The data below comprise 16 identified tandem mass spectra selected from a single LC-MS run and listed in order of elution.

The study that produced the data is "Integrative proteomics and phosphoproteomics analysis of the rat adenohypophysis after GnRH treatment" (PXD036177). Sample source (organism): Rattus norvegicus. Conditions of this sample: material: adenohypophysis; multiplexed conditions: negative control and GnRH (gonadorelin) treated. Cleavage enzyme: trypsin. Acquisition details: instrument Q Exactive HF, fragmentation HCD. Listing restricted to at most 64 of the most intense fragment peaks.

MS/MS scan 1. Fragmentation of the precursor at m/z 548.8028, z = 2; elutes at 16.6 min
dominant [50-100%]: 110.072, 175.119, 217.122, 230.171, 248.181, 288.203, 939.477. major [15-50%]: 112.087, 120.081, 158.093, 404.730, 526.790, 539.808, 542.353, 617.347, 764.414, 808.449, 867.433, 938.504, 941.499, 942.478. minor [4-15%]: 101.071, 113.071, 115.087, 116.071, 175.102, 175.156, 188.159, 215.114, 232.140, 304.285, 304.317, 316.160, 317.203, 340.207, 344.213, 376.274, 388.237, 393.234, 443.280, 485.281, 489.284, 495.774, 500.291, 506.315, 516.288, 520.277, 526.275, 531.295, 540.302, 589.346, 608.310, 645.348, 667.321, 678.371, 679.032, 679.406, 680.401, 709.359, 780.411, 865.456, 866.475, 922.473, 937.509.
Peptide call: [+229.1629]-SATQFTGR
Reliability: near certain, 99%
Peak identities: 101.071 (Imm-Q) | 112.087 (Imm-R-17) | 120.081 (Imm-F) | 158.093 (y1-17) | 175.119 (y1) | 215.114 (y2-17) | 230.171 (cleaved tag) | 232.140 (y2) | 316.160 (y3-17) | 317.203 (b1) | 388.237 (b2) | 489.284 (b3) | 589.346 (a4) | 608.310 (y5) | 617.347 (b4) | 709.359 (y6) | 764.414 (b5) | 780.411 (y7) | 865.456 (b6) | 922.473 (b7)

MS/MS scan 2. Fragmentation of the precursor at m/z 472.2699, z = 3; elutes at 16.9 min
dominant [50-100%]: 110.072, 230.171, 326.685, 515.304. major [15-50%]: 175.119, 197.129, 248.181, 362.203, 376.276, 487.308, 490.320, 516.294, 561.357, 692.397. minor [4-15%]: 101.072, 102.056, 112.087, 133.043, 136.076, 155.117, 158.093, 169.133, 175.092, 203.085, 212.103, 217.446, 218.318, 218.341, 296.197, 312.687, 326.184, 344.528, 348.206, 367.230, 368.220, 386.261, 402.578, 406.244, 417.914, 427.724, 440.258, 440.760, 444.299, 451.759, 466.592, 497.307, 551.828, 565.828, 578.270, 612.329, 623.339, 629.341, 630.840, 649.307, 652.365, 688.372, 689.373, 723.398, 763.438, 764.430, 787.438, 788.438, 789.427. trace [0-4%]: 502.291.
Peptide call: [+229.1629]-GVEHAMANK[+229.1629]
Reliability: near certain, 99%
Peak identities: 102.056 (Imm-E) | 110.072 (Imm-H) | 175.092 (AM-28 internal) | 203.085 (AM internal) | 230.171 (cleaved tag) | 326.685 (b4^2+) | 362.203 (b5^2+) | 376.276 (y1) | 386.261 (b2) | 427.724 (b6^2+) | 466.592 (parent-17^3+) | 487.308 (a3) | 490.320 (y2) | 515.304 (b3) | 561.357 (y3) | 652.365 (b4) | 692.397 (y4) | 723.398 (b5) | 763.438 (y5)

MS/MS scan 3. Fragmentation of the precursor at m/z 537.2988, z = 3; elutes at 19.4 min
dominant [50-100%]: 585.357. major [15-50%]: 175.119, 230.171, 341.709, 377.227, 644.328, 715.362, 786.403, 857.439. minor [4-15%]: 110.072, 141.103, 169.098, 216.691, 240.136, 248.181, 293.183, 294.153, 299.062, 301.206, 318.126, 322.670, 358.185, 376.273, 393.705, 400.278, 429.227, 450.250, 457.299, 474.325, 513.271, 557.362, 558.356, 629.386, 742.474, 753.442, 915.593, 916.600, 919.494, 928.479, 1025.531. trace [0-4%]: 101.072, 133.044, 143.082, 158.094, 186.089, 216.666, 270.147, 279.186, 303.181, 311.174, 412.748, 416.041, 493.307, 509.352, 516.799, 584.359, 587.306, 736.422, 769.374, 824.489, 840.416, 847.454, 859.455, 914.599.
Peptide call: [+229.1629]-AVGQPAAAAGHFQR
Reliability: near certain, 99%
Peak identities: 101.072 (Imm-Q) | 110.072 (Imm-H) | 141.103 (PA-28 internal) | 143.082 (AA internal) | 158.094 (y1-17) | 169.098 (PA internal) | 175.119 (y1) | 186.089 (GQ internal) | 230.171 (cleaved tag) | 240.136 (PAA internal) | 294.153 (y4^2+) | 301.206 (b1) | 303.181 (y2) | 311.174 (PAAA internal) | 322.670 (y5^2+) | 358.185 (y6^2+) | 393.705 (y7^2+) | 400.278 (b2) | 429.227 (y8^2+) | 450.250 (y3) | 457.299 (b3) | 513.271 (y10^2+) | 557.362 (a4) | 585.357 (b4) | 587.306 (y4) | 644.328 (y5) | 715.362 (y6) | 736.422 (b6-17) | 753.442 (b6) | 769.374 (y7-17) | 786.403 (y7) | 824.489 (b7) | 840.416 (y8-17) | 857.439 (y8) | 928.479 (y9) | 1025.531 (y10)

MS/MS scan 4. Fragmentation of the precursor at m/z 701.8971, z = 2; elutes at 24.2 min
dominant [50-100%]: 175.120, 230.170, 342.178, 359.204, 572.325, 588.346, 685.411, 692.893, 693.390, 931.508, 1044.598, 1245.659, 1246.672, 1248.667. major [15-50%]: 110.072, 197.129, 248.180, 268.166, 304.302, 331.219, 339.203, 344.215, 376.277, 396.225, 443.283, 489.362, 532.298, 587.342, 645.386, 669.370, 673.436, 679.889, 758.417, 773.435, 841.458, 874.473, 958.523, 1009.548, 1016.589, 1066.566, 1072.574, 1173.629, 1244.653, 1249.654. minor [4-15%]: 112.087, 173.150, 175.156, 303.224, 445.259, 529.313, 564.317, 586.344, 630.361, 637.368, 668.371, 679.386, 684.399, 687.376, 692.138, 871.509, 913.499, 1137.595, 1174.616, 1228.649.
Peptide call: [+229.1629]-TNSLQTGIPSR
Reliability: near certain, 99%
Peak identities: 112.087 (Imm-R-17) | 175.120 (y1) | 230.170 (cleaved tag) | 268.166 (GIP internal) | 303.224 (a1) | 331.219 (b1) | 342.178 (y3-17) | 359.204 (y3) | 445.259 (b2) | 529.313 (y5) | 532.298 (b3) | 630.361 (y6) | 645.386 (b4) | 692.893 (parent-18^2+) | 693.390 (parent-17^2+) | 758.417 (y7) | 773.435 (b5) | 871.509 (y8) | 874.473 (b6) | 913.499 (b7-18) | 931.508 (b7) | 958.523 (y9) | 1044.598 (b8) | 1072.574 (y10)

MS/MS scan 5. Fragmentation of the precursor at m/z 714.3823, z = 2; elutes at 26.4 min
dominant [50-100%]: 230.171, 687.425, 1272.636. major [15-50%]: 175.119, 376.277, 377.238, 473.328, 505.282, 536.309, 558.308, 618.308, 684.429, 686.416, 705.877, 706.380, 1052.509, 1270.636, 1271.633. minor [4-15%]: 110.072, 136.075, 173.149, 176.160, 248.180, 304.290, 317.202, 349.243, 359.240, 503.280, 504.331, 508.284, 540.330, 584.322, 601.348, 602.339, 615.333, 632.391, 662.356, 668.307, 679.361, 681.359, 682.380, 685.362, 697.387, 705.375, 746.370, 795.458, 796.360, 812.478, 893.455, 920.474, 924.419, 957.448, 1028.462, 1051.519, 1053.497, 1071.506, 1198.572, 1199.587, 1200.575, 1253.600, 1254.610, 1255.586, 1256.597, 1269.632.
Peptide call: [+229.1629]-FMC[+57.0215]QQQK[+229.1629]
Reliability: very likely, 90%
Peak identities: 230.171 (cleaved tag) | 349.243 (a1) | 376.277 (y1) | 377.238 (b1) | 504.331 (y2) | 508.284 (b2) | 632.391 (y3) | 668.307 (b3) | 705.375 (parent-18^2+) | 705.877 (parent-17^2+) | 706.380 (parent-17^2+ M+1) | 796.360 (b4) | 920.474 (y5) | 924.419 (b5) | 1051.519 (y6)

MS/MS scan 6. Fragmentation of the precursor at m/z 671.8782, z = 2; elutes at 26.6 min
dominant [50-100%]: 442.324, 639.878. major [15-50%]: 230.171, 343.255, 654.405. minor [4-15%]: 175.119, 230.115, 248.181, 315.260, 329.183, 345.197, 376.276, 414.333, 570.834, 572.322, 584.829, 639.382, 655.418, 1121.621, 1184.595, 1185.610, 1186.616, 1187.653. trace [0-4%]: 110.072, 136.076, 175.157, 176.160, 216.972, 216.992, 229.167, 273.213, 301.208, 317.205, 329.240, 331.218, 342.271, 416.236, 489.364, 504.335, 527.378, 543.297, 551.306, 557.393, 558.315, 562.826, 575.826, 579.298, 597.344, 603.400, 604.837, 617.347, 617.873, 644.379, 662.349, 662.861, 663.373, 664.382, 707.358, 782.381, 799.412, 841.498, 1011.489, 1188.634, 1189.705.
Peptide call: [+229.1629]-DAYQM[+15.9949]LK[+229.1629]
Reliability: very likely, 90%
Peak identities: 136.076 (Imm-Y) | 230.171 (cleaved tag) | 317.205 (a1) | 345.197 (b1) | 376.276 (y1) | 416.236 (b2) | 489.364 (y2) | 551.306 (a3) | 579.298 (b3) | 639.878 (parent-64^2+) | 707.358 (b4)

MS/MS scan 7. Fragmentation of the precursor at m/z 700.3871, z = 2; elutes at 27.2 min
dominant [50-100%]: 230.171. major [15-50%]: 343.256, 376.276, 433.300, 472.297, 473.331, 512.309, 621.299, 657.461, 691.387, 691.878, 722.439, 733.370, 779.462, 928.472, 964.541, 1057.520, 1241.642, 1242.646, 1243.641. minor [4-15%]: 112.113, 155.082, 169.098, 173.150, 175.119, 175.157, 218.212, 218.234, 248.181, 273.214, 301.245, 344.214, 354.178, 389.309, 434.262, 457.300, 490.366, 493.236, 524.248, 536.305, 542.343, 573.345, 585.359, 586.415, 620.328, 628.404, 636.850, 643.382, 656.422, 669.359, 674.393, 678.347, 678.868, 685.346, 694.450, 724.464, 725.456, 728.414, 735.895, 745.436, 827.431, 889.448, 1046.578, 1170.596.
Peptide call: [+229.1629]-LETQYC[+57.0215]K[+229.1629]
Reliability: near certain, 99%
Peak identities: 230.171 (cleaved tag) | 343.256 (b1) | 376.276 (y1) | 472.297 (b2) | 536.305 (y2) | 573.345 (b3) | 691.387 (parent-18^2+) | 691.878 (parent-17^2+) | 827.431 (y4) | 928.472 (y5) | 1057.520 (y6)

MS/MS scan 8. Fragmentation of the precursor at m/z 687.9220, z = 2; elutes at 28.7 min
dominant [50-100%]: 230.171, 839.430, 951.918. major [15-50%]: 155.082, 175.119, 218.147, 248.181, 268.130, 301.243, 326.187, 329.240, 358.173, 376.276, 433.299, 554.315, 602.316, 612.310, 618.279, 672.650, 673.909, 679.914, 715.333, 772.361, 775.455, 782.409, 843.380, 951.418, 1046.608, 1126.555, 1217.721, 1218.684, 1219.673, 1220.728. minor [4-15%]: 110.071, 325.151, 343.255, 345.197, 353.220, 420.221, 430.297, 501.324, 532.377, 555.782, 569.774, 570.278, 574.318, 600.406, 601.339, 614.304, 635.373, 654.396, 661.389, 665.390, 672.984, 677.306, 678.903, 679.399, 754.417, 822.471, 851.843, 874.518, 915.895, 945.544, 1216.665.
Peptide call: [+229.1629]-VTAVNEVGK[+229.1629]
Reliability: near certain, 99%
Peak identities: 230.171 (cleaved tag) | 301.243 (a1) | 329.240 (b1) | 376.276 (y1) | 433.299 (y2) | 501.324 (b3) | 775.455 (y5) | 874.518 (y6) | 1046.608 (y8)

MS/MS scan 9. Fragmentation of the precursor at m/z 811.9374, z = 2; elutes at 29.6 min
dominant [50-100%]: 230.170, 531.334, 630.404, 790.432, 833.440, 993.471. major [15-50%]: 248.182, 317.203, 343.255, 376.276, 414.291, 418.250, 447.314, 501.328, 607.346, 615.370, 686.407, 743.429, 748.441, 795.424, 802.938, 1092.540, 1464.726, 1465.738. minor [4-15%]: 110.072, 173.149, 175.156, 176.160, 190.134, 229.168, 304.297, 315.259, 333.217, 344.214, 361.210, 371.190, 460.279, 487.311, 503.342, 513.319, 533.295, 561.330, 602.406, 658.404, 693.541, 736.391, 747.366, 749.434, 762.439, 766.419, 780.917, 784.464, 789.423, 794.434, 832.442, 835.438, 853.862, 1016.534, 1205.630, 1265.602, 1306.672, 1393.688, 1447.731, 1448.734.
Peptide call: [+229.1629]-STLVC[+57.0215]PEC[+57.0215]AK[+229.1629]
Reliability: near certain, 99%
Peak identities: 230.170 (cleaved tag) | 317.203 (b1) | 376.276 (y1) | 418.250 (b2) | 447.314 (y2) | 503.342 (a3) | 513.319 (b3-18) | 531.334 (b3) | 602.406 (a4) | 607.346 (y3) | 630.404 (b4) | 736.391 (y4) | 762.439 (a5) | 790.432 (b5) | 802.938 (parent-18^2+) | 833.440 (y5) | 993.471 (y6) | 1016.534 (b7) | 1092.540 (y7) | 1205.630 (y8) | 1306.672 (y9)

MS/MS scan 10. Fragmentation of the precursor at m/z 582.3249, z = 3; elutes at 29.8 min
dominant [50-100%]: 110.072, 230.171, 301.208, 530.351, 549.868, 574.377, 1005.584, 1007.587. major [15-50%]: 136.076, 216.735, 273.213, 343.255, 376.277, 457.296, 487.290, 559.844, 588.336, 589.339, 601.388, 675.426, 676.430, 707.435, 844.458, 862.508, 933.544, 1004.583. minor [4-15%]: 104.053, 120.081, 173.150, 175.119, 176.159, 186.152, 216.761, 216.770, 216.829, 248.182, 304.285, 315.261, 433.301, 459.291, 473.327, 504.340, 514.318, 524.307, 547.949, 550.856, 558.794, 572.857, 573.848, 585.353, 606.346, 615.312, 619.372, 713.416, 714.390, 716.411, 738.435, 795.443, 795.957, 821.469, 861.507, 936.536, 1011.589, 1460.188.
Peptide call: [+229.1629]-GNIAQMYHAPGK[+229.1629]
Reliability: near certain, 99%
Peak identities: 104.053 (Imm-M) | 110.072 (Imm-H) | 136.076 (Imm-Y) | 230.171 (cleaved tag) | 376.277 (y1) | 433.301 (y2) | 514.318 (b3) | 530.351 (y3) | 585.353 (b4) | 601.388 (y4) | 713.416 (b5) | 844.458 (b6)

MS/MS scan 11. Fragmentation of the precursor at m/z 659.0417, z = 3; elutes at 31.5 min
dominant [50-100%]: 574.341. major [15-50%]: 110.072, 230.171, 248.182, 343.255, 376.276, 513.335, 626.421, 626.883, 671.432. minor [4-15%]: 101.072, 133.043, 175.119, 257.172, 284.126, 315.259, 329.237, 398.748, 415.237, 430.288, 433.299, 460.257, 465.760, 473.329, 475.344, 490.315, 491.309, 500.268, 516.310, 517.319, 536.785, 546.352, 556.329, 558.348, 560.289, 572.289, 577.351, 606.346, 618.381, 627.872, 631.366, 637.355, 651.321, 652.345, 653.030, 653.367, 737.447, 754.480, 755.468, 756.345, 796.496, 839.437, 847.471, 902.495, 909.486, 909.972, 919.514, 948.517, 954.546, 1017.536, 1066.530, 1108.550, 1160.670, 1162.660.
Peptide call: [+229.1629]-GTVTSTATC[+57.0215]IQLHK[+229.1629]
Reliability: very likely, 95%
Peak identities: 101.072 (Imm-Q) | 110.072 (Imm-H) | 133.043 (Imm-C(cam)) | 230.171 (cleaved tag) | 257.172 (y2^2+) | 376.276 (y1) | 513.335 (y2) | 626.421 (y3) | 653.030 (parent-18^3+) | 653.367 (parent-17^3+) | 737.447 (y4-17) | 754.480 (y4) | 847.471 (b7) | 948.517 (b8) | 1108.550 (b9)

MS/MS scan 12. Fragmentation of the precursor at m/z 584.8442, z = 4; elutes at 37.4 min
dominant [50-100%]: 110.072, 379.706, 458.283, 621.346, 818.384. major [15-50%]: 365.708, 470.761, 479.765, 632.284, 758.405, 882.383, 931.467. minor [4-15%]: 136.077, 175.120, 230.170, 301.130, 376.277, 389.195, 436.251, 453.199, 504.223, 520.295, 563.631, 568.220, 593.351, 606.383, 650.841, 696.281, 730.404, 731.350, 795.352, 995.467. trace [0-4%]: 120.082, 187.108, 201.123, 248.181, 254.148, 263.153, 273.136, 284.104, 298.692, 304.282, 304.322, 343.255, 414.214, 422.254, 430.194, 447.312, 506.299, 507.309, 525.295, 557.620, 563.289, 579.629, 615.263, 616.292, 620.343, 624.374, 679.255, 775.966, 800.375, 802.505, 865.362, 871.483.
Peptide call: [+229.1629]-AHSVYNFEK[+229.1629]PVVMK[+229.1629]
Reliability: very likely, 90%
Peak identities: 110.072 (Imm-H) | 120.082 (Imm-F) | 136.077 (Imm-Y) | 230.170 (cleaved tag) | 254.148 (b3-18^2+) | 263.153 (b3^2+) | 376.277 (y1) | 507.309 (y2) | 525.295 (b3) | 606.383 (y3) | 624.374 (b4) | 802.505 (y5)
Probably mixed in: [+229.1629]-LDYHISVQDM[+15.9949]MR, 3+, precursor 584.96. Ions: 175.120 (y1) | 458.283 (b2) | 568.220 (y4) | 621.346 (b3) | 696.281 (y5) | 758.405 (b4) | 795.352 (y6) | 871.483 (b5) | 882.383 (y7) | 995.467 (y8)

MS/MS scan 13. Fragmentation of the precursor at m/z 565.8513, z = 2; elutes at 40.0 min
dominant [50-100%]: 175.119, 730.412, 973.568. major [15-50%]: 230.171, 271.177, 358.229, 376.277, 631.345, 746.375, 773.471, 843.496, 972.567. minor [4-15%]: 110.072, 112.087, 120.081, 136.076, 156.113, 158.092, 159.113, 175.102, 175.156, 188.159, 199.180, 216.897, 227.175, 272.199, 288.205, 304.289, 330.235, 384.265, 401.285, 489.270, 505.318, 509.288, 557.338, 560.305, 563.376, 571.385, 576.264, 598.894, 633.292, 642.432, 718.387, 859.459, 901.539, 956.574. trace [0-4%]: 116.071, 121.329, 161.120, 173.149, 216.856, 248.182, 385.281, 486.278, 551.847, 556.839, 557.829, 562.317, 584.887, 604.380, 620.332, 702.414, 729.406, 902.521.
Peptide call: [+229.1629]-QMAAVLLR
Reliability: near certain, 99%
Peak identities: 112.087 (Imm-R-17) | 158.092 (y1-17) | 175.119 (y1) | 199.180 (LL-28 internal) | 227.175 (LL internal) | 230.171 (cleaved tag) | 271.177 (y2-17) | 288.205 (y2) | 330.235 (a1) | 358.229 (b1) | 384.265 (y3-17) | 401.285 (y3) | 489.270 (b2) | 556.839 (parent-18^2+) | 557.338 (parent-17^2+) | 560.305 (b3) | 571.385 (y5) | 631.345 (b4) | 642.432 (y6) | 702.414 (a5) | 730.412 (b5) | 773.471 (y7) | 843.496 (b6) | 956.574 (b7)

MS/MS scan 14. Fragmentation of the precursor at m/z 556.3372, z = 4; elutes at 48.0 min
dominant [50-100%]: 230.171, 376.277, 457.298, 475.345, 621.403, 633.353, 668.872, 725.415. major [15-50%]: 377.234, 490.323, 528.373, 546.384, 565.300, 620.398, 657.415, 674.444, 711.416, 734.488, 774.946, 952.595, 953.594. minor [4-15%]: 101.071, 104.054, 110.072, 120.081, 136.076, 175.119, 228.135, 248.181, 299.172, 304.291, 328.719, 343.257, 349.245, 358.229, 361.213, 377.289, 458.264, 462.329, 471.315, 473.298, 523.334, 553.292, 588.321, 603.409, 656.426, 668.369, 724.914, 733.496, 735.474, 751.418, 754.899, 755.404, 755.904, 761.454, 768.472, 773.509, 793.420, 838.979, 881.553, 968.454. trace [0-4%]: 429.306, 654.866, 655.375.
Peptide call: [+229.1629]-MFGIDK[+229.1629]DAIVQAVK[+229.1629]
Reliability: near certain, 99%
Peak identities: 101.071 (Imm-Q) | 104.054 (Imm-M) | 120.081 (Imm-F) | 228.135 (VQ internal) | 230.171 (cleaved tag) | 299.172 (VQA internal) | 361.213 (b1) | 376.277 (y1) | 475.345 (y2) | 528.373 (y3-18) | 546.384 (y3) | 565.300 (b3) | 588.321 (DK[+229.1629]D internal) | 633.353 (b7^2+) | 657.415 (y4-17) | 668.872 (b8^2+) | 674.444 (y4) | 725.415 (b9^2+) | 773.509 (y5) | 774.946 (b10^2+) | 793.420 (b5) | 838.979 (b11^2+)

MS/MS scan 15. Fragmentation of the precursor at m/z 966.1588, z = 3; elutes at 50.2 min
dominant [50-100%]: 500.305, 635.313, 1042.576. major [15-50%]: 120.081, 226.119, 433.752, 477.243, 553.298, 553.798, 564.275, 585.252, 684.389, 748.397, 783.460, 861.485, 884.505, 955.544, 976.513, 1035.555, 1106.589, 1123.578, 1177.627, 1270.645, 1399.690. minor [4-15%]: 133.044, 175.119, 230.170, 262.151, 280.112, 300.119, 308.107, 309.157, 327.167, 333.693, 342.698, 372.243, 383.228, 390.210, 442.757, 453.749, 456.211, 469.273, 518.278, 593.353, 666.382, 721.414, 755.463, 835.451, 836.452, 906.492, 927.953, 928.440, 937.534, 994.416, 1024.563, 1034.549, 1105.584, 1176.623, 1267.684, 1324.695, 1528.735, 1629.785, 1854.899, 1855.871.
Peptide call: [+229.1629]-AAQPSVTASPQTEEFFDLIASSQSR
Reliability: near certain, 99%
Peak identities: 120.081 (Imm-F) | 175.119 (y1) | 226.119 (QP internal) | 230.170 (cleaved tag) | 262.151 (y2) | 309.157 (y6-18^2+) | 327.167 (PQT internal) | 372.243 (b2) | 390.210 (y3) | 456.211 (PQTE internal) | 477.243 (y4) | 500.305 (b3) | 564.275 (y5) | 585.252 (PQTEE internal) | 635.313 (y6) | 666.382 (b5-18) | 684.389 (b5) | 748.397 (y7) | 755.463 (a6) | 783.460 (b6) | 861.485 (y8) | 884.505 (b7) | 927.953 (y16^2+) | 937.534 (b8-18) | 955.544 (b8) | 976.513 (y9) | 1024.563 (b9-18) | 1042.576 (b9) | 1123.578 (y10) | 1267.684 (b11) | 1270.645 (y11) | 1399.690 (y12) | 1528.735 (y13) | 1629.785 (y14) | 1854.899 (y16)

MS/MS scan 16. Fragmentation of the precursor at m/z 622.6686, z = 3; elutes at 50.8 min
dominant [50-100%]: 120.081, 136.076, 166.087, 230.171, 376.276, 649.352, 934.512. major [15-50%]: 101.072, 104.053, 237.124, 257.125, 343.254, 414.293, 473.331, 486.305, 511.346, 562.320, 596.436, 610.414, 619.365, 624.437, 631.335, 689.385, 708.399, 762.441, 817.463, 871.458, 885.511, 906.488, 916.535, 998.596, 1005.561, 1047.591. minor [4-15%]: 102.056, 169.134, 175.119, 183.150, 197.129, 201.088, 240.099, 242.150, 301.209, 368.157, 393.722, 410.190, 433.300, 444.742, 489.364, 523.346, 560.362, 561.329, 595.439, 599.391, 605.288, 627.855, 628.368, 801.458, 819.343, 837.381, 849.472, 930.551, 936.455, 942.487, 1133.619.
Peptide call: [+229.1629]-TC[+57.0215]NMTVLSMLPTLR
Reliability: very likely, 90%
Peak identities: 104.053 (Imm-M) | 175.119 (y1) | 230.171 (cleaved tag) | 486.305 (y4) | 599.391 (y5) | 605.288 (b3) | 817.463 (y7) | 837.381 (b5) | 930.551 (y8) | 936.455 (b6)